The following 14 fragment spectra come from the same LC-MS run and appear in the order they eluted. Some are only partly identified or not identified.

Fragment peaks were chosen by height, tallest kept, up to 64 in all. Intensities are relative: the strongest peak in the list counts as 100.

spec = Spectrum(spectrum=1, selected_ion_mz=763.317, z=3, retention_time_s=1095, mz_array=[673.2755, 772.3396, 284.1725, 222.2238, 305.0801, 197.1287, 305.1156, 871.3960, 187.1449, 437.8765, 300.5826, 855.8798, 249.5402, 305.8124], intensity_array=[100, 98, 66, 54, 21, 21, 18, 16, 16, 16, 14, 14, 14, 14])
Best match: LTEC[Carbamidomethyl]DEKDDYM[Oxidation]VVGGC[Carbamidomethyl]DHK isolated at M+1
Confidence: possible
Other candidates: none
Annotation: 284.1725 y_2; 673.2755 y_6; 772.3396 y_7; 871.3960 y_8; 197.1287 b_2-H2O; 187.1449 a_2

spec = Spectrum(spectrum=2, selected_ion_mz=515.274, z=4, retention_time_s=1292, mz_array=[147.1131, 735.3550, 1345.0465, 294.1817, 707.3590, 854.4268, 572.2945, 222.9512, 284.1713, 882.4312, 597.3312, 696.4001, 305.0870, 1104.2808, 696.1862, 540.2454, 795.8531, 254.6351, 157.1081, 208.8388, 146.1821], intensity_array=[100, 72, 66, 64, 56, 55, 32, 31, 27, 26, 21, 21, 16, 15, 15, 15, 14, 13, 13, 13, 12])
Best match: VSHSEPPKEDLAAVALEHK isolated at M+1
Confidence: probable
Other candidates: none
Chemical formula: C90H145N25O30
Intensity explained: 26%
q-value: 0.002
Protein's organism: Sordaria macrospora
Annotation: 147.1131 y_1; 284.1713 y_2; 597.3312 y_5; 696.4001 y_6; 540.2454 b_5

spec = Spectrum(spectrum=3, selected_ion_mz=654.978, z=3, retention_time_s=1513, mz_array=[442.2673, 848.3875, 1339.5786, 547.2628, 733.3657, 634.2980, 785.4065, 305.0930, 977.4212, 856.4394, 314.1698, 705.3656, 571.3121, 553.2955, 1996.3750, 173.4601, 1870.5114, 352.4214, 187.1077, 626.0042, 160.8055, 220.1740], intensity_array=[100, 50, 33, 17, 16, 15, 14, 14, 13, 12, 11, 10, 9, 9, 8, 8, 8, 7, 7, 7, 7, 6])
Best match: RQFDSVDEEADVEPPTK isolated at M+1
Confidence: confident
Other candidates: none
Chemical formula: C83H128N22O33
Intensity explained: 71%
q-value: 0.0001
Protein's organism: Sordaria macrospora
Annotation: 442.2673 y_4; 571.3121 y_5; 785.4065 y_7; 856.4394 y_8; 547.2628 b_4; 634.2980 b_5; 733.3657 b_6; 848.3875 b_7; 977.4212 b_8; 553.2955 y_5-H2O; 705.3656 a_6; 187.1077 int(SV)

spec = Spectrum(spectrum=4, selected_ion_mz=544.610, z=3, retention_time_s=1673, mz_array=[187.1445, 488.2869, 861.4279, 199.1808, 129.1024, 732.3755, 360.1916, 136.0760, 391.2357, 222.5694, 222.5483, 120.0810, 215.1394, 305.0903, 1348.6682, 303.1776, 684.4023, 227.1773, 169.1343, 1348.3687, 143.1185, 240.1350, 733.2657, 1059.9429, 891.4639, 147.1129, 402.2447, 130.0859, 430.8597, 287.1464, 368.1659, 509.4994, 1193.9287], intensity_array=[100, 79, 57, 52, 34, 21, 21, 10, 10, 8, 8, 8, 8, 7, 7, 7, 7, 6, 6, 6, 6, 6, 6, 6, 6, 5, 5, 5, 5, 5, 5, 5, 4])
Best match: TLDEKEC[Carbamidomethyl]APVPPFK isolated at M+1
Confidence: probable
Other candidates: none
Chemical formula: C73H115N17O23S
Intensity explained: 48%
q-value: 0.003
Protein's organism: Sordaria macrospora
Annotation: 147.1129 y_1; 391.2357 y_3; 488.2869 y_4; 684.4023 y_6; 215.1394 b_2; 129.1024 y_1-H2O; 130.0859 y_1-NH3; 187.1445 a_2; 120.0810 immonium F

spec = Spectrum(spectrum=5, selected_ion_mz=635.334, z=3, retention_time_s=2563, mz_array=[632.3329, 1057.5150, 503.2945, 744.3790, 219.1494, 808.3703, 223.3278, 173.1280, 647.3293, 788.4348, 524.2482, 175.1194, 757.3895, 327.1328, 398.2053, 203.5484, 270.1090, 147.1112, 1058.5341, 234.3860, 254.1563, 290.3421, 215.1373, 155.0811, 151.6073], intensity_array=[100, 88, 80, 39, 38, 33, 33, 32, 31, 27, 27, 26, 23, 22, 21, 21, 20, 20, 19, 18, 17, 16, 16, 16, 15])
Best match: VSNTIM[Oxidation]ALPGDGVEGASLR isolated at M+1
Confidence: probable
Other candidates: none
Chemical formula: C79H135N23O29S
Intensity explained: 50%
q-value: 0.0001
Protein's organism: Sordaria macrospora
Annotation: 175.1194 y_1; 503.2945 y_5; 632.3329 y_6; 788.4348 y_8; 1057.5150 y_11; 155.0811 int(PG); 215.1373 int(TI); 270.1090 int(PGD); 327.1328 int(PGDG)

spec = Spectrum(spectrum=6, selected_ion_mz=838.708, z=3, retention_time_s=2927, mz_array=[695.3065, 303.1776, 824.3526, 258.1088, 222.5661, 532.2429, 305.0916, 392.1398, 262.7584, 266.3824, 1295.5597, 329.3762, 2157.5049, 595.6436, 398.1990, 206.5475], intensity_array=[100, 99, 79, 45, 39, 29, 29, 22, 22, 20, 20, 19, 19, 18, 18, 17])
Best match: SSTLALDGVDEEGEDGLEYNDQR isolated at M+2
Confidence: possible
Other candidates: none
Annotation: 303.1776 y_2; 532.2429 y_4; 695.3065 y_5; 824.3526 y_6; 1295.5597 y_11; 258.1088 b_3-H2O

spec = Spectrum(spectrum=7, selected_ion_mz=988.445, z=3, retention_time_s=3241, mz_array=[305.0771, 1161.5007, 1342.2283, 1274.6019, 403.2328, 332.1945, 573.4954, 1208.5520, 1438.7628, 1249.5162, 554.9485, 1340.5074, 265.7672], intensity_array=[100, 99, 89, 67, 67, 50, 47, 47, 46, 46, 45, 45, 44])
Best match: DIM[Oxidation]YGNEQHEWGLVINEEDEAAAGQK isolated at M+1
Confidence: possible
Other candidates: DIM[Oxidation]YGN[Deamidated]EQHEWGLVINEEDEAAAGQK (unlikely)
Annotation (top candidate): 332.1945 y_3; 403.2328 y_4; 1161.5007 y_11; 1274.6019 y_12

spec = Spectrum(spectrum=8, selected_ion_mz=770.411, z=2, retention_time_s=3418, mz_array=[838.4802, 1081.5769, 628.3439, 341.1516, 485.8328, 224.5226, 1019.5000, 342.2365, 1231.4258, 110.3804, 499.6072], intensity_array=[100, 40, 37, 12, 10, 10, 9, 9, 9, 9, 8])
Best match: VDGSVGWPLPGVEAR isolated at M+1
Confidence: possible
Other candidates: none
Annotation: 628.3439 y_6; 838.4802 y_8; 1081.5769 y_10; 341.1516 b_4-H2O

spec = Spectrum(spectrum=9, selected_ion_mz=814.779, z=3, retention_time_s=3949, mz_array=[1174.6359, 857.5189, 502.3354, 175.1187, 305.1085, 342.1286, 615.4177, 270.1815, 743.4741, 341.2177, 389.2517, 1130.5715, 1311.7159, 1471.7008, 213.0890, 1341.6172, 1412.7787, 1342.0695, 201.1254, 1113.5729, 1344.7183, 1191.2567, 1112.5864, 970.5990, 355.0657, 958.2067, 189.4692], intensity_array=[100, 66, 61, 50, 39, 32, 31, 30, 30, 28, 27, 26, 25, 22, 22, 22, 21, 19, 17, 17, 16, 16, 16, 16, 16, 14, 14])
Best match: ISIINTHSYTPDELNQILTIR isolated at M+1
Confidence: confident
Other candidates: none
Chemical formula: C108H177N29O35
Intensity explained: 61%
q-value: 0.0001
Protein's organism: Sordaria macrospora
Annotation: 175.1187 y_1; 389.2517 y_3; 502.3354 y_4; 615.4177 y_5; 743.4741 y_6; 857.5189 y_7; 970.5990 y_8; 1311.7159 y_11; 1412.7787 y_12; 201.1254 b_2; 1130.5715 b_10; 1471.7008 b_13; 1112.5864 b_10-H2O; 1113.5729 b_10-NH3; 341.2177 int(IIN); 342.1286 int(PDE)

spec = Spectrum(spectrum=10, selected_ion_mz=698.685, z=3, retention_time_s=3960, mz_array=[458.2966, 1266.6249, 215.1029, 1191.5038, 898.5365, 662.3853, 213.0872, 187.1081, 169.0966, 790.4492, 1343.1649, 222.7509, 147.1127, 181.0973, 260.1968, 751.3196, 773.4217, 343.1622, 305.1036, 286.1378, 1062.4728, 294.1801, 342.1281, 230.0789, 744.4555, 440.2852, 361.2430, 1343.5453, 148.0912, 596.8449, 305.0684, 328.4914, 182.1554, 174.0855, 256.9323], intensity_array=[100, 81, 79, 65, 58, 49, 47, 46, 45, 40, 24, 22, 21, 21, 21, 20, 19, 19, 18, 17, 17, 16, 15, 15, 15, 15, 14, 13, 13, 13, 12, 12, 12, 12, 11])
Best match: VDATLNDVPDEIQGFPTIK with a sodium ion in place of a proton (+21.982 Da); the site is not settled
Confidence: probable
Other candidates: none
Protein's organism: Sordaria macrospora
Annotation: 147.1127 y_1; 260.1968 y_2; 361.2430 y_3; 458.2966 y_4; 662.3853 y_6; 790.4492 y_7; 1266.6249 y_11; 215.1029 b_2; 286.1378 b_3; 1062.4728 b_10; 1191.5038 b_11; 440.2852 y_4-H2O; 294.1801 y_5-H2O 2+; 773.4217 y_7-NH3; 187.1081 a_2; 230.0789 int(ND); 343.1622 int(LND)

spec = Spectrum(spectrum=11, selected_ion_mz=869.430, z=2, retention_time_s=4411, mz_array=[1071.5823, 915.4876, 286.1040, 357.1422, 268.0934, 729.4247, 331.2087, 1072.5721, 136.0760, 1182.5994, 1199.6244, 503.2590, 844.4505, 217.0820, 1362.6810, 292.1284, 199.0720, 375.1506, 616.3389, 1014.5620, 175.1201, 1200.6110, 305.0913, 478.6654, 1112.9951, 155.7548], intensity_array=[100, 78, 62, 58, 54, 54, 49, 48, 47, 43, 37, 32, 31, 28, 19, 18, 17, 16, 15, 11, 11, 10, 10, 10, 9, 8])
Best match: DTSAYQGVADLLGDVGR isolated at M+1
Confidence: confident
Other candidates: none
Chemical formula: C73H117N21O28
Intensity explained: 83%
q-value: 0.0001
Protein's organism: Sordaria macrospora
Annotation: 175.1201 y_1; 331.2087 y_3; 503.2590 y_5; 616.3389 y_6; 729.4247 y_7; 844.4505 y_8; 915.4876 y_9; 1014.5620 y_10; 1071.5823 y_11; 1199.6244 y_12; 1362.6810 y_13; 217.0820 b_2; 375.1506 b_4; 1182.5994 y_12-NH3; 199.0720 b_2-H2O; 286.1040 b_3-H2O; 357.1422 b_4-H2O; 292.1284 int(YQ); 136.0760 immonium Y

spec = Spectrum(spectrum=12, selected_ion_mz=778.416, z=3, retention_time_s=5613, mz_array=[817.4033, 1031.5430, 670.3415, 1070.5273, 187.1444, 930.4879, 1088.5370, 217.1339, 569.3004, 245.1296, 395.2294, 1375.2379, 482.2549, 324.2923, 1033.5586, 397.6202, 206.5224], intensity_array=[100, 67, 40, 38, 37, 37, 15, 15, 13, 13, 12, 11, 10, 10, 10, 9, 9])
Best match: FPPQLSM[Oxidation]LGTLVTIFTSSFTK isolated at M+2
Confidence: probable
Other candidates: none
Chemical formula: C109H171N23O31S
Intensity explained: 81%
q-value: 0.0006
Protein's organism: Sordaria macrospora
Annotation: 395.2294 y_3; 482.2549 y_4; 569.3004 y_5; 670.3415 y_6; 1031.5430 y_9; 245.1296 b_2; 817.4033 b_7; 930.4879 b_8; 1088.5370 b_10; 1070.5273 b_10-H2O; 217.1339 a_2

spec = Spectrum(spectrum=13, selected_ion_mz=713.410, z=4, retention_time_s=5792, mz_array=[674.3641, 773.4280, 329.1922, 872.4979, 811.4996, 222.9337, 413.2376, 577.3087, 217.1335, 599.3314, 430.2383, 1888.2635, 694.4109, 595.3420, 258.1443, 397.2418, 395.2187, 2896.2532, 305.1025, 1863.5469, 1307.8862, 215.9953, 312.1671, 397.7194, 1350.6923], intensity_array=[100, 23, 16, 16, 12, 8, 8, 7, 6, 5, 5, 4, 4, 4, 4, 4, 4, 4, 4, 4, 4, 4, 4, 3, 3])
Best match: VSLADLIVLGGVAALEQASGLVVPFTPGR isolated at M+1
Confidence: probable
Other candidates: none
Chemical formula: C130H217N33O38
Intensity explained: 78%
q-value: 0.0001
Protein's organism: Sordaria macrospora
Annotation: 329.1922 y_3; 430.2383 y_4; 577.3087 y_5; 674.3641 y_6; 773.4280 y_7; 872.4979 y_8; 599.3314 b_6; 811.4996 b_8; 312.1671 y_3-NH3; 694.4109 b_7-H2O; 258.1443 int(SGL); 413.2376 int(LADL)

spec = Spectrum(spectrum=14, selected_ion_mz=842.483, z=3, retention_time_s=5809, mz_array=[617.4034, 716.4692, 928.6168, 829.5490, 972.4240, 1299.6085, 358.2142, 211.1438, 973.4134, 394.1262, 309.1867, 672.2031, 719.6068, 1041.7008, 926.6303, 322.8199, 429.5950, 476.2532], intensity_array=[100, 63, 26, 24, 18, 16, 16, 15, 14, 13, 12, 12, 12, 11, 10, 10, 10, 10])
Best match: IANDEATQELVDLALVLVPLFLK isolated at M+1
Confidence: probable
Other candidates: none
Chemical formula: C117H194N26O35
Intensity explained: 74%
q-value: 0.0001
Protein's organism: Sordaria macrospora
Annotation: 617.4034 y_5; 716.4692 y_6; 829.5490 y_7; 928.6168 y_8; 1041.7008 y_9; 972.4240 b_9; 1299.6085 b_12; 211.1438 int(PL); 358.2142 int(PLF)

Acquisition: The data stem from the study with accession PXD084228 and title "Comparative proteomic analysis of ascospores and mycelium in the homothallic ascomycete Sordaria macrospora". Organism: Sordaria macrospora. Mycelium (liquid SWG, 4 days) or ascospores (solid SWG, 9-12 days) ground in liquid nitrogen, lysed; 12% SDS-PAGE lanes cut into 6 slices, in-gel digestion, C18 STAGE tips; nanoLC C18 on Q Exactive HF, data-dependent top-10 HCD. Conditions of this sample: genotype: wild type; medium: SWG medium. Digestion of the proteins employed trypsin. Fragment spectra were generated by HCD and measured on Q Exactive HF.